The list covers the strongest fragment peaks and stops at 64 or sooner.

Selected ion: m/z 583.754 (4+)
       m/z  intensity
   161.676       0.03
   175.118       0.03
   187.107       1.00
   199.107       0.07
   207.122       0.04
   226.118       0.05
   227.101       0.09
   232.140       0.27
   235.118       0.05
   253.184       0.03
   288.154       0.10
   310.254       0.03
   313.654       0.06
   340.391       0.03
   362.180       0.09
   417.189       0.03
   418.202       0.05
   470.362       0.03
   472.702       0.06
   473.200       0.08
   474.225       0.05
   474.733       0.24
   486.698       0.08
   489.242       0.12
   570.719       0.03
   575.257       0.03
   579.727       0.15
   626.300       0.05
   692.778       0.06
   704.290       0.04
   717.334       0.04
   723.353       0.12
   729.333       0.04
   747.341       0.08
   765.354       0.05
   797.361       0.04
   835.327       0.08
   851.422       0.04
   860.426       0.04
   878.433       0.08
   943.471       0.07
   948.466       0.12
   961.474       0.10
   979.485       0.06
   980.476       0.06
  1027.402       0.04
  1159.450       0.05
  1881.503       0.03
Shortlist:
1. MDDTRTDHADPEPGAPHAADGR - confident
Formula: C93H142N32O37S
Share of listed intensity explained: 39%
Bond coverage: 11 of 21
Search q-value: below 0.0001
From protein: Putative octaheme cytochrome c (NITMOv2_1281, A0A0K2GA08)
Position in protein: 1-22
Order not fixed by the main ion series: M1-D7, A9-D10, P11-E12, G14-A15, A19-D20
Annotation:
232.14 → y2
474.73 → y10^2+
579.73 → b10^2+
489.24 → y5
723.35 → y7
948.47 → y10
362.18 → y7^2+
835.33 → b7
486.70 → b8^2+
692.78 → b12^2+
313.65 → y6^2+
226.12 → int(PGA)
418.20 → y4
626.30 → y6
851.42 → y9
570.72 → b10-18^2+
175.12 → y1

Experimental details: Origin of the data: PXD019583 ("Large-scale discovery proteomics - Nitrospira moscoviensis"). Source organism: Nitrospira moscoviensis. Sample conditions: run type: fraction series; strain: M-1; genome: NZ_CP011801.1; material: cells; medium: NOB mineral salts medium with nitrite; setting: membrane bioreactor, steady state; extract: soluble protein fraction, high pH reversed-phase fractionated; fraction: high pH fraction 8. Enzymatic digestion was performed using trypsin. Which instrument? Q Exactive.